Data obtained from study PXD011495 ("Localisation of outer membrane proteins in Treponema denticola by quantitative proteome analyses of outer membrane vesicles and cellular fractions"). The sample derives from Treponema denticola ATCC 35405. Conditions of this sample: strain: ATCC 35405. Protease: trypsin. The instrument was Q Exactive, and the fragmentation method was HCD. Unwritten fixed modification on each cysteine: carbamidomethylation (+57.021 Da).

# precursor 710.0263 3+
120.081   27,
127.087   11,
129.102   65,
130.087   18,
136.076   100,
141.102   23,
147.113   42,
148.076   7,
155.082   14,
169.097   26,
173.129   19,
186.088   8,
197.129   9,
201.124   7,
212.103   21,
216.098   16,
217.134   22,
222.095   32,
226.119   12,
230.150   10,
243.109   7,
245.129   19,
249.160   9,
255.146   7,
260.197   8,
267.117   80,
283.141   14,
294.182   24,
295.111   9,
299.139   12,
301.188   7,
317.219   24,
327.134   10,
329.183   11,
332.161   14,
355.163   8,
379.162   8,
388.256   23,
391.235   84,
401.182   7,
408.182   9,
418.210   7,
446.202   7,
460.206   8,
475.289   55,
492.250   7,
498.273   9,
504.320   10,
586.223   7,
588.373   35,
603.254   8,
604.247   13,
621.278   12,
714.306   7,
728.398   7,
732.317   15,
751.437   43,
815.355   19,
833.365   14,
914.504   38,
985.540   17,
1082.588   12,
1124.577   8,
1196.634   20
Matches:
1. TKDDSGQTVGGPAYYISAGLK 99%
Modifications: none | Formula: C93H146N24O33 | Monoisotopic mass: 2127.0484 Da | Intensity explained: 66% | Bonds covered: 15 of 20 | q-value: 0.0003 | From protein: Amino acid carrier family protein (TDE_1259, Q73N96) | Residues: 131-151 | Protein's organism: Treponema denticola | Observed mass: 2127.057 Da | Stretches of unproven order: T1-K2, S5-Q7
Identified fragments:
120.081   27 [?],
127.087   11 [int. GP-28],
129.102   65 [y1-18],
130.087   18 [y1-17],
136.076   100 [imm Y],
141.102   23 [int. PA-28],
147.113   42 [y1],
148.076   7 [?],
155.082   14 [int. GP],
169.097   26 [int. PA],
173.129   19 [int. TV-28],
186.088   8 [int. GQ],
197.129   9 [?],
201.124   7 [int. TV],
212.103   21 [int. GGP],
216.098   16 [int. SAG],
217.134   22 [?],
222.095   32 [b4-17^2],
226.119   12 [int. GPA],
230.150   10 [b2],
243.109   7 [?],
245.129   19 [?],
249.160   9 [?],
255.146   7 [?],
260.197   8 [y2],
267.117   80 [?],
283.141   14 [int. GGPA],
294.182   24 [?],
295.111   9 [?],
299.139   12 [int. YY-28],
301.188   7 [?],
317.219   24 [y3],
327.134   10 [int. YY],
329.183   11 [int. QTV],
332.161   14 [int. PAY],
355.163   8 [?],
379.162   8 [?],
388.256   23 [y4],
391.235   84 [?],
401.182   7 [?],
408.182   9 [b8-18^2],
418.210   7 [?],
446.202   7 [?],
460.206   8 [b4],
475.289   55 [y5],
492.250   7 [?],
498.273   9 [?],
504.320   10 [?],
586.223   7 [?],
588.373   35 [y6],
603.254   8 [?],
604.247   13 [?],
621.278   12 [?],
714.306   7 [b7-18],
728.398   7 [?],
732.317   15 [b7],
751.437   43 [y7],
815.355   19 [b8-18],
833.365   14 [b8],
914.504   38 [y8],
985.540   17 [y9],
1082.588   12 [y10],
1124.577   8 [?],
1196.634   20 [y12]